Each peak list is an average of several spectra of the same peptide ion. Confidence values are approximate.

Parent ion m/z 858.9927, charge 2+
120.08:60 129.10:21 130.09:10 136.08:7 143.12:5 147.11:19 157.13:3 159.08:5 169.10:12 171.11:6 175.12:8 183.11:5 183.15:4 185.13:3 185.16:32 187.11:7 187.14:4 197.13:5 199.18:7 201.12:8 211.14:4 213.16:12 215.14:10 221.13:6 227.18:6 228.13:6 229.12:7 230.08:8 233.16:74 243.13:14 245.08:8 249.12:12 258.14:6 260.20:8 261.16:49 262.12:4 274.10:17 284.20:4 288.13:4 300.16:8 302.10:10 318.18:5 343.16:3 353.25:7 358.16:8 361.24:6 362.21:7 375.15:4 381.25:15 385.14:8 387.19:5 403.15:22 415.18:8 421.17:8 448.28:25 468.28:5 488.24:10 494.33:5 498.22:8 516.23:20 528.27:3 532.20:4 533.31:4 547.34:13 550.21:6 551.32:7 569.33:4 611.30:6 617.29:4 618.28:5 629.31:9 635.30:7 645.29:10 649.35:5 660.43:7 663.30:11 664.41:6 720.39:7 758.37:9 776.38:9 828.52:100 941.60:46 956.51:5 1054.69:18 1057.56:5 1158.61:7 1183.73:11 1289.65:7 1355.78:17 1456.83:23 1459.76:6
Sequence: IFTGDEILPALVSTLK
Confidence: firm
PTMs: none
Matched intensity: 77%
Species: Escherichia coli
Residues whose order the peaks leave open: I1-F2, G4-D5, P9-A10
Ions assigned:
828.52: y8
233.16: a2
120.08: F immonium
261.16: b2
941.60: y9
185.16: internal LV-28
448.28: y4
1456.83: y14
403.15: internal TGDE
129.10: y1-18
147.11: y1
1054.69: y10
1355.78: y13
274.10: internal TGD
381.25: internal PALV
243.13: internal EI
547.34: y5
249.12: internal FT
213.16: internal LV
169.10: internal PA
663.30: b6
1183.73: y11
215.14: internal TL
645.29: b6-18
302.10: internal GDE
130.09: y1-17
758.37: b7-18
776.38: b7
358.16: internal DEI
421.17: internal FTGD
260.20: y2
415.18: internal GDEI
245.08: internal DE
362.21: b3
660.43: y6
199.18: internal IL-28
187.11: internal VS
635.30: a6
227.18: internal IL
221.13: internal FT-28
361.24: y3
197.13: internal TL-18
1057.56: b10
468.28: internal PALVS
159.08: internal TG
183.15: internal LP-28
187.14: internal TL-28
284.20: internal ALV
211.14: internal LP
569.33: internal PALVST
185.13: internal AL
157.13: internal AL-28

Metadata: Species of origin: Escherichia coli. Tandem mass spectra were obtained by HCD.